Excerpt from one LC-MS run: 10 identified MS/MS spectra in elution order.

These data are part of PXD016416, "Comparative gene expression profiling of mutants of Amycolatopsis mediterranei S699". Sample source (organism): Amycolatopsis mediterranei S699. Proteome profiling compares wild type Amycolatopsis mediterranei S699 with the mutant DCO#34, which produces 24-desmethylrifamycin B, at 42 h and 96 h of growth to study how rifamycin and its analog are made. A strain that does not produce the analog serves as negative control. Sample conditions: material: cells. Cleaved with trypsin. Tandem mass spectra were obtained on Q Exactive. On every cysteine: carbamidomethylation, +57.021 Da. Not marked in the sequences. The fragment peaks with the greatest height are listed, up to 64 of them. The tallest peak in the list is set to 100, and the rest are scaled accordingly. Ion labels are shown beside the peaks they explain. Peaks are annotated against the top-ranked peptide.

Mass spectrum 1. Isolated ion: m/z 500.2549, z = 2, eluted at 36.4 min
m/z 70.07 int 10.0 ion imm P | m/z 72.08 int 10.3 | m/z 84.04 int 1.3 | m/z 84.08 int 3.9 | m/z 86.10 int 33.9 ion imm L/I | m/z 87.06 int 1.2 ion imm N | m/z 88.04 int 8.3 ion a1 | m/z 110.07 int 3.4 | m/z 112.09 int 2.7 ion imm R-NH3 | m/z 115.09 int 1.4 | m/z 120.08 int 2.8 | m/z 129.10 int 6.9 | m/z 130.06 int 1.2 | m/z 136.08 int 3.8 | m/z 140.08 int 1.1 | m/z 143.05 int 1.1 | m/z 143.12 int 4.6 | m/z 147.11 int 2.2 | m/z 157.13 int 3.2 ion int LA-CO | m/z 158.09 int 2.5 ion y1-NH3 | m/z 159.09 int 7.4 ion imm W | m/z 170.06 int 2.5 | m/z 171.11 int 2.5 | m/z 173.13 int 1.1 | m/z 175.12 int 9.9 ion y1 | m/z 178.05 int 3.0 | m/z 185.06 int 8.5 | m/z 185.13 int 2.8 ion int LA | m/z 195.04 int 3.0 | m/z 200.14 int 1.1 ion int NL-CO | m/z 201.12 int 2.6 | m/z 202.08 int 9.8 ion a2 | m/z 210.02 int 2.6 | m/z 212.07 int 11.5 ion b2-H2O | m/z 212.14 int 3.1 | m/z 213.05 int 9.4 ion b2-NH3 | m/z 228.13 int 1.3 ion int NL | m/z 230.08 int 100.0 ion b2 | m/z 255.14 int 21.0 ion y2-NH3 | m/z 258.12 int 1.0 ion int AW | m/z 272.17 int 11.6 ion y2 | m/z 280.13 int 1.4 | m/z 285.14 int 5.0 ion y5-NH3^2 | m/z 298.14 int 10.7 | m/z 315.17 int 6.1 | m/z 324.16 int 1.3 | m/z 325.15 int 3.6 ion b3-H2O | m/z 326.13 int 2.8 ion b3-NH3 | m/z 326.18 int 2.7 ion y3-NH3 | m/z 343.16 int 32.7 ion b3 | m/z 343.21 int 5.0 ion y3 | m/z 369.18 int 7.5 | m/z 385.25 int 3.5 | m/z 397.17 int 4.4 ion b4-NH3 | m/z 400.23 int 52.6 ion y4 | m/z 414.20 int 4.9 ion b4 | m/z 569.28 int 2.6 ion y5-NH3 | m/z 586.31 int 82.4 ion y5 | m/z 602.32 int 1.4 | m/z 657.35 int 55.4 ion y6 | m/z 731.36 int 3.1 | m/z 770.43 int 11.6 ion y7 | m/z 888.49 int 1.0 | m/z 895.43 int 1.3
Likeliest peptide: DNLAWGAPR
Certainty: 99%
Competing matches: nothing close
Calculated monoisotopic mass: 998.4934 Da
Mass error: +1.9 ppm
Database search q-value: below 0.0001
Order not shown by the fragments: D1-N2

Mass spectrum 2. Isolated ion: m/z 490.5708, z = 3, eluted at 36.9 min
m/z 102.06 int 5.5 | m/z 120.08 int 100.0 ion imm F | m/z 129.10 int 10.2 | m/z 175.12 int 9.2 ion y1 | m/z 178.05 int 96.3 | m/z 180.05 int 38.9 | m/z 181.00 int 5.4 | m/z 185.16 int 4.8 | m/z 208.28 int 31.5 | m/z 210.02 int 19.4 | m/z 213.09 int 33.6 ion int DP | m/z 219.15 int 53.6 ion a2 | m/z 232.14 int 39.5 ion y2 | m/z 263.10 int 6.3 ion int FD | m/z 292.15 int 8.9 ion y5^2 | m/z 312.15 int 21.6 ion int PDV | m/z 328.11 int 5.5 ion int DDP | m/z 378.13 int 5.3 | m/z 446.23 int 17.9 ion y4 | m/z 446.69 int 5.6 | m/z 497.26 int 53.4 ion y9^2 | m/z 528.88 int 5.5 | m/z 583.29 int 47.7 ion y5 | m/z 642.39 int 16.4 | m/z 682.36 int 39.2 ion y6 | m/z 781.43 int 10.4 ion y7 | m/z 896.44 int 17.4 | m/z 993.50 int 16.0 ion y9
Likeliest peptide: VFDDPDVVHVDGR
Certainty: 99%
Competing matches: nothing close
Calculated monoisotopic mass: 1468.6947 Da
Mass error: -2.8 ppm
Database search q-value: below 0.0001
Order not shown by the fragments: V1-D4, P5-D6, V10-D11

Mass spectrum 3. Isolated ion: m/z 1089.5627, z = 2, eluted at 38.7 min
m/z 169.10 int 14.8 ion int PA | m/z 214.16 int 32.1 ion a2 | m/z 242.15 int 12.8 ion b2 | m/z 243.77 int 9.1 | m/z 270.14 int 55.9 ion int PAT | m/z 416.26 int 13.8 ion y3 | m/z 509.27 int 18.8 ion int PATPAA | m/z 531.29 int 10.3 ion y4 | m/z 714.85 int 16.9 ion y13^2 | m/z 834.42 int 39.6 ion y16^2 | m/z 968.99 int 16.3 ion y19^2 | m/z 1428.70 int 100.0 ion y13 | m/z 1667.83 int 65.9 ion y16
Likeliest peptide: QIPATPAAPASTDQQVADLQR
Certainty: 90%
Competing matches: nothing close
Calculated monoisotopic mass: 2177.1077 Da
Mass error: +1.5 ppm
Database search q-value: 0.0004
Order not shown by the fragments: Q1-I2, P3-T5, P6-A8, P9-A17, L19-R21

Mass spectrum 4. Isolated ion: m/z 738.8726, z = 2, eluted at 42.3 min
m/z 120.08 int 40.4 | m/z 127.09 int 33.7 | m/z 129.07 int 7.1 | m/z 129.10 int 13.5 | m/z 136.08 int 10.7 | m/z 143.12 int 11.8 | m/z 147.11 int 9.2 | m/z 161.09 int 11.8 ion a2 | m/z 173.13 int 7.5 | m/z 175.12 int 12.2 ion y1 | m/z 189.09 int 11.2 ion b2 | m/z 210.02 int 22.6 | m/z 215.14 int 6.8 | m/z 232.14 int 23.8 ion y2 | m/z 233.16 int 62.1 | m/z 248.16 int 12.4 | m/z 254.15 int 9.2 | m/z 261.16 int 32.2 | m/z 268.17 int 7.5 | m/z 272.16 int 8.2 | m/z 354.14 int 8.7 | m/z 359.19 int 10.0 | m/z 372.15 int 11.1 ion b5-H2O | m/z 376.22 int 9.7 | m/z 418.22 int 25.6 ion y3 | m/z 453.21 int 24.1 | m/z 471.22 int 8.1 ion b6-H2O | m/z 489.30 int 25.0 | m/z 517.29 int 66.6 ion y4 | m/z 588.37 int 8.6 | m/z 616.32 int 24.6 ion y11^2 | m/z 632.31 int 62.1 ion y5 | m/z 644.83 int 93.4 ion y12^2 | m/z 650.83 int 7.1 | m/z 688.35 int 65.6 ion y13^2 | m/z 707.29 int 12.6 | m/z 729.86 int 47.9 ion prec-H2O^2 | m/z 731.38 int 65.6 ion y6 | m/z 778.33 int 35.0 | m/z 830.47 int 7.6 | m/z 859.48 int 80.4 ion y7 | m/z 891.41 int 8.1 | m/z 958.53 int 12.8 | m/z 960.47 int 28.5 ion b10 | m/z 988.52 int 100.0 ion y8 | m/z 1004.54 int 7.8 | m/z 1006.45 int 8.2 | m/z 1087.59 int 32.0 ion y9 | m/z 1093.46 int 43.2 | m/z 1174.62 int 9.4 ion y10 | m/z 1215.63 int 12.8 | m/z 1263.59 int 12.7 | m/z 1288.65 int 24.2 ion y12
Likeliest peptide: TSGGSVEKVDVWGR
Certainty: 99%
Competing matches: nothing close
Calculated monoisotopic mass: 1475.7369 Da
Mass error: -4.2 ppm
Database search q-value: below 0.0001
Order not shown by the fragments: none
Probably mixed in: FLEQQNQVLQTK (2+), giving 147.11 [y1], 248.16 [y2], 261.16 [b2], 489.30 [y4], 588.37 [y5], 830.47 [y7], 958.53 [y8], 1215.63 [y10]

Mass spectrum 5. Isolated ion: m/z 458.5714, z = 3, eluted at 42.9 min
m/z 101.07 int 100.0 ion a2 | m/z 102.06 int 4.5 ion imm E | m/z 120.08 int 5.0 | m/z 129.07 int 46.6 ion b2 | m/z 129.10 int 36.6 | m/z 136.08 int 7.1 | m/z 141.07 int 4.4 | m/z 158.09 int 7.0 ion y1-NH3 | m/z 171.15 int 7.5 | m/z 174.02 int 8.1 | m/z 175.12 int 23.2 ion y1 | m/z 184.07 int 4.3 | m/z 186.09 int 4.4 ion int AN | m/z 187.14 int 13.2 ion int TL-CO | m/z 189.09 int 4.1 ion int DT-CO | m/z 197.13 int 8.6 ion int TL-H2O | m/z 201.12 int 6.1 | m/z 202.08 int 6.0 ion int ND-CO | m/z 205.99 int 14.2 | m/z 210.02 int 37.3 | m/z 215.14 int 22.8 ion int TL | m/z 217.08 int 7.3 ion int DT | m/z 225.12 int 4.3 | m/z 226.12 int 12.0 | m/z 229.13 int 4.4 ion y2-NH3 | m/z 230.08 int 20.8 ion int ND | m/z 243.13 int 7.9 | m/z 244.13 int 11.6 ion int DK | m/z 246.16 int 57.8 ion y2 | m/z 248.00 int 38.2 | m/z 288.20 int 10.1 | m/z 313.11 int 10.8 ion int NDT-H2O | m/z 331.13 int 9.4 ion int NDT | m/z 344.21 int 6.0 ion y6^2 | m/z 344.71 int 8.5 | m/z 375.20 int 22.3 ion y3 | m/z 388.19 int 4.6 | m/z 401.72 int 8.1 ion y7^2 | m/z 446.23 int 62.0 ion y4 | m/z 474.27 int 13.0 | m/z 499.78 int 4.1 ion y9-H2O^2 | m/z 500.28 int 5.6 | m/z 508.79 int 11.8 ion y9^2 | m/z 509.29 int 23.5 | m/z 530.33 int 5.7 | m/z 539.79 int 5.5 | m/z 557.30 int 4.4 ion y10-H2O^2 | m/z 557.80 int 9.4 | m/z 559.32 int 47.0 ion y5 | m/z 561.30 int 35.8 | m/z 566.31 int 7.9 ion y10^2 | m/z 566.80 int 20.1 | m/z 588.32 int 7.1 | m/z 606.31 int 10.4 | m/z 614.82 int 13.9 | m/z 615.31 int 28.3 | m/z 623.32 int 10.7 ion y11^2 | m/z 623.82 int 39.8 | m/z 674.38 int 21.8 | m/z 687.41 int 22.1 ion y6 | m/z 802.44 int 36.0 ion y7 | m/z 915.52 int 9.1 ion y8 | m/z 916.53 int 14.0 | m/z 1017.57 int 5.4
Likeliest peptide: GANDTLDKLAEAR
Certainty: 99%
Competing matches: nothing close
Calculated monoisotopic mass: 1372.6947 Da
Mass error: -1.7 ppm
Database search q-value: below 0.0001
Order not shown by the fragments: G1-A2

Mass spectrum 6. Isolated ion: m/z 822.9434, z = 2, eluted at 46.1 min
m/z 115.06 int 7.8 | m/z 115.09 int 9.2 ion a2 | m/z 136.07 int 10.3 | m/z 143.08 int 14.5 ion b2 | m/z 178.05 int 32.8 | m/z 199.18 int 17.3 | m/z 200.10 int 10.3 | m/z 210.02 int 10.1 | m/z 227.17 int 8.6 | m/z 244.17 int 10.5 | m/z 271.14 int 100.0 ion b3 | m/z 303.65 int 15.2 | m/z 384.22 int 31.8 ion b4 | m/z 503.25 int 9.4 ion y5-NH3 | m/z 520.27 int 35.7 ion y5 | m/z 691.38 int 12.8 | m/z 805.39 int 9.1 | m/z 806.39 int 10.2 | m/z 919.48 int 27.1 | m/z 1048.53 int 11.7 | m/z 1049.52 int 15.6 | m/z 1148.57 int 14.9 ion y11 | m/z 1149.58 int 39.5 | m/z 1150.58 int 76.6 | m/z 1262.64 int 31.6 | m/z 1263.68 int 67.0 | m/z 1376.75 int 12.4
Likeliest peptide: AAQILTELDAVGNTTK
Certainty: 90%
Competing matches: nothing close
Calculated monoisotopic mass: 1643.8730 Da
Mass error: -0.5 ppm
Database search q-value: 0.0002
Order not shown by the fragments: T6-V11, G12-K16

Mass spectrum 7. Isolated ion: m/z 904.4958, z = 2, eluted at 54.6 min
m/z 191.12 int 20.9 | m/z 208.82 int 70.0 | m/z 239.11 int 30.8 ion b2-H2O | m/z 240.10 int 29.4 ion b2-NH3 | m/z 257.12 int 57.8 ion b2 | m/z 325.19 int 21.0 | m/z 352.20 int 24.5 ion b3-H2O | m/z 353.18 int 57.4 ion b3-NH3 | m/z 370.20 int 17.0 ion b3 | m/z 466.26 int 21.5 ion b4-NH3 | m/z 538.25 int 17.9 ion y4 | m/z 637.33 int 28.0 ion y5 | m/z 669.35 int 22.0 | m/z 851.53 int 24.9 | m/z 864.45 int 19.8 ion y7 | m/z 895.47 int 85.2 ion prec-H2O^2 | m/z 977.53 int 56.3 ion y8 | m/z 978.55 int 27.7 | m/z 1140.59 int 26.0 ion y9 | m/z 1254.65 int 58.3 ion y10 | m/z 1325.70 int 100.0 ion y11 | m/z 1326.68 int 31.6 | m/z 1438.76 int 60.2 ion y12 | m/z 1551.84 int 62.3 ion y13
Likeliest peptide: QQILANYLNIVEFSR
Certainty: 90%
Competing matches: nothing close
Calculated monoisotopic mass: 1806.9628 Da
Mass error: +7.9 ppm
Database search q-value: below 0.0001
Order not shown by the fragments: N9-I10, E12-R15

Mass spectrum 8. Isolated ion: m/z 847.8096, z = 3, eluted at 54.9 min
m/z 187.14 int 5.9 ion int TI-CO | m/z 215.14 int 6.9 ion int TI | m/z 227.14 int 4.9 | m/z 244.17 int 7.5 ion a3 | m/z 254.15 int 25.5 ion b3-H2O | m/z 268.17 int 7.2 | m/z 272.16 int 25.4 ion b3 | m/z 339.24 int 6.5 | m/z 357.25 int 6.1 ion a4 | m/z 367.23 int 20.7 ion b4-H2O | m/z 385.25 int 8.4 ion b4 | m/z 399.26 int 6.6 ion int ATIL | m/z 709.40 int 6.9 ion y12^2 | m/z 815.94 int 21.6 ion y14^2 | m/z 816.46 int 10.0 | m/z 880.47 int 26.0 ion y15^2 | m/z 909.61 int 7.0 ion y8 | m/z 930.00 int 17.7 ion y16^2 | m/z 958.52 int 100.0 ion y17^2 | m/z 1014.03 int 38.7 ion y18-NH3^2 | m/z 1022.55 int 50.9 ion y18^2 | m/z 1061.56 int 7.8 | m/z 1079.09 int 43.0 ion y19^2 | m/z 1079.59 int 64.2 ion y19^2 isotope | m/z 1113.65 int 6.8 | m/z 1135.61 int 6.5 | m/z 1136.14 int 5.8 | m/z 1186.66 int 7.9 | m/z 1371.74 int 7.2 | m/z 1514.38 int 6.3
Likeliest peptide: VATILQGVENVYETDLVRPVIGR
Certainty: 90%
Competing matches: nothing close
Calculated monoisotopic mass: 2540.3962 Da
Mass error: +4.2 ppm
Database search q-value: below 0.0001
Order not shown by the fragments: V1-T3, N10-V11, Y12-D15, L16-R23

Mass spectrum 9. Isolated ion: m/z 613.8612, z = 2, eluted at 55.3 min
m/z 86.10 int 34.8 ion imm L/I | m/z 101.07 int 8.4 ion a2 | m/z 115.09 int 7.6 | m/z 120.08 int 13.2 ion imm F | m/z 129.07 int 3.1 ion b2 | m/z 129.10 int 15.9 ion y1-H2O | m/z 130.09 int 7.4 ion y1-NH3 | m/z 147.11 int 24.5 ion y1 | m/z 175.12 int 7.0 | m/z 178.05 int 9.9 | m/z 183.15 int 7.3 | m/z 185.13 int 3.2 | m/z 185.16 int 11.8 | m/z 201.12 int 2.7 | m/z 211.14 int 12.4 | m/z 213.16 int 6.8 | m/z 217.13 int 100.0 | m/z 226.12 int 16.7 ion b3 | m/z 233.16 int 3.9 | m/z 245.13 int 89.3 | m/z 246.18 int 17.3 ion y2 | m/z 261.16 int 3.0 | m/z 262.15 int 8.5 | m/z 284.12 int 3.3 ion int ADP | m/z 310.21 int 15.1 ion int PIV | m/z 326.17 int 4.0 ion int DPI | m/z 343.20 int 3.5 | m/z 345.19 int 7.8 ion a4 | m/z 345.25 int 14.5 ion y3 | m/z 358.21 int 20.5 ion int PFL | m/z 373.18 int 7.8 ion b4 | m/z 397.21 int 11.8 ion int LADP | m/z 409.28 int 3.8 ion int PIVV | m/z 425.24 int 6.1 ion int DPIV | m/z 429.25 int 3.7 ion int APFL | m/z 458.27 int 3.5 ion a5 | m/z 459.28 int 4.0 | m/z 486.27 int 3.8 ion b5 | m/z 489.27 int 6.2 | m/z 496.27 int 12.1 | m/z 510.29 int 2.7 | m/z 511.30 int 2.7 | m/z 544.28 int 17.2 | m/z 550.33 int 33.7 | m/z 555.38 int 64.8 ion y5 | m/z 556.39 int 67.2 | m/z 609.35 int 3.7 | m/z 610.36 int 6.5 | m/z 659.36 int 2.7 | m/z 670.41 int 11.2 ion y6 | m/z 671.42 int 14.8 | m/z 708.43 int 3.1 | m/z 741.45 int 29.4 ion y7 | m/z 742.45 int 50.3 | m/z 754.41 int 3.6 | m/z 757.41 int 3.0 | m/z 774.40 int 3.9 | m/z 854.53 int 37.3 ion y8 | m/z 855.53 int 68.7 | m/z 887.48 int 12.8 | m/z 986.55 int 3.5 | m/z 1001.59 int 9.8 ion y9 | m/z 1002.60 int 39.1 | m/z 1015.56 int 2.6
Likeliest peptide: GAPFLADPIVVK
Certainty: 99%
Competing matches: nothing close
Calculated monoisotopic mass: 1225.7071 Da
Mass error: +0.6 ppm
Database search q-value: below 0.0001
Order not shown by the fragments: G1-A2, P8-I9

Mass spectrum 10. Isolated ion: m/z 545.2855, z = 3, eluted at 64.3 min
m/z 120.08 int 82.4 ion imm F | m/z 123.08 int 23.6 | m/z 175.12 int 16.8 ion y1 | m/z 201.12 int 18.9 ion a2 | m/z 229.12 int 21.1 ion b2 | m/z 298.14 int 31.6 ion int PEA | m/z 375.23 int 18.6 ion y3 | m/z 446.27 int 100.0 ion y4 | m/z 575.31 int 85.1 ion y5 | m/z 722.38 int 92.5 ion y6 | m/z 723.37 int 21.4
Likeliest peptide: LDPEALTTAFEAVTR
Certainty: 90%
Competing matches: nothing close
Calculated monoisotopic mass: 1632.8359 Da
Mass error: -0.8 ppm
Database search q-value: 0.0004
Order not shown by the fragments: L1-D2, P3-A9, V13-T14